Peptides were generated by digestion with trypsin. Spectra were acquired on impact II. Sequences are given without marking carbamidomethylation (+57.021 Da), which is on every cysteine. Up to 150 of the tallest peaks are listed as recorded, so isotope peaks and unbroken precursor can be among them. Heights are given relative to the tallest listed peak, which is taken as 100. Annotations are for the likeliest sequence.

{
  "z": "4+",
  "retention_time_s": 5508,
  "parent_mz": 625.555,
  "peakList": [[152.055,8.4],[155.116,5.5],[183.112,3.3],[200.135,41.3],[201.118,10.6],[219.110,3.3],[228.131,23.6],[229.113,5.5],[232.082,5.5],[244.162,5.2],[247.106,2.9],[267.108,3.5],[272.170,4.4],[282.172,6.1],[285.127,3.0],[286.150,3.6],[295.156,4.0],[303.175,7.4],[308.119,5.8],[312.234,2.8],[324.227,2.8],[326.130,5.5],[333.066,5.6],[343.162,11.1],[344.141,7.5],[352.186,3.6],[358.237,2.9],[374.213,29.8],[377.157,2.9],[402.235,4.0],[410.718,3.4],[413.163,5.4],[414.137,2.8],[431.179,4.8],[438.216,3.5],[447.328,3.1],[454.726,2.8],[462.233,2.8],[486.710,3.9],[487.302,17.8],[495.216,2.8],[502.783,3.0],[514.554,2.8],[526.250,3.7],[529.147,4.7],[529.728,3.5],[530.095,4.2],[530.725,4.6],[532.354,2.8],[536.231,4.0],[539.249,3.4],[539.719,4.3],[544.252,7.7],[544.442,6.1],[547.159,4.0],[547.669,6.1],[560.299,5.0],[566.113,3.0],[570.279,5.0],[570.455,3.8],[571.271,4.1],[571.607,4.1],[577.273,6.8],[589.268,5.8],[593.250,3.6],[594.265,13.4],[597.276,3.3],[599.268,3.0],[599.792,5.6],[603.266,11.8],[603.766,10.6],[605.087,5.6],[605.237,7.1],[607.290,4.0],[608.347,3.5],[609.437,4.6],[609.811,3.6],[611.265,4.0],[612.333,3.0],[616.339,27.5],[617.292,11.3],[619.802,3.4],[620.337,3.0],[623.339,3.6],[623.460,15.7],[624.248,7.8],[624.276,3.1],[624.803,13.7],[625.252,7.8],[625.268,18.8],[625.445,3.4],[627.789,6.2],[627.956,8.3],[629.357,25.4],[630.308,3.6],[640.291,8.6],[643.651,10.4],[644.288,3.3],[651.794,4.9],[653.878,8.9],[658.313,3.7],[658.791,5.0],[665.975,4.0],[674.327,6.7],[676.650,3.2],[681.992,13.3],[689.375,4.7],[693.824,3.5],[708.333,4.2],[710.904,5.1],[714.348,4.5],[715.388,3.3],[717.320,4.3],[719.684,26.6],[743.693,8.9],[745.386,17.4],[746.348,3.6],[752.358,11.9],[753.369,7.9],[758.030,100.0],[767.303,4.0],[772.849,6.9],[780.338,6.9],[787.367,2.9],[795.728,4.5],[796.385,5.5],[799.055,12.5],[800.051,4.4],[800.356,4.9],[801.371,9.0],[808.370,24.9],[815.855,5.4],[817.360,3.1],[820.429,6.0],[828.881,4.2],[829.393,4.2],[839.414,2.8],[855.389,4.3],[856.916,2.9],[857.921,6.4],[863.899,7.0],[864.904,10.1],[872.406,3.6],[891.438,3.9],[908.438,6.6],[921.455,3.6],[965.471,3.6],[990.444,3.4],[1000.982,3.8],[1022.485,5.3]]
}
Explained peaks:
* 758.030 = y19(3+)
* 200.135 = a2
* 374.213 = y3
* 616.339 = y5
* 719.684 = y18(3+)
* 228.131 = b2
* 487.302 = y4
* 745.386 = y6
* 681.992 = y17(3+)
* 343.162 = b3
* 640.291 = b6-NH3
* 303.175 = y2
* 577.273 = y14(3+)
* 908.438 = y7
* 326.130 = b3-NH3
* 796.385 = b14(2+)
* 1022.485 = y17(2+)
* 570.279 = b5
* 800.356 = y13-NH3(2+)
* 795.728 = y20(3+)
* 891.438 = y7-NH3
* 286.150 = y2-NH3
* 965.471 = y16(2+)
* 609.811 = y10-NH3(2+)
* 787.367 = b14-H2O(2+)
* 454.726 = y7(2+)
What it could be:
#1 NLDLNSIIDEVKAQYEEIAQR with a calcium ion in place of two protons (+37.947 Da); the site is not settled (90%)
Precursor neutral mass: 2498.191 Da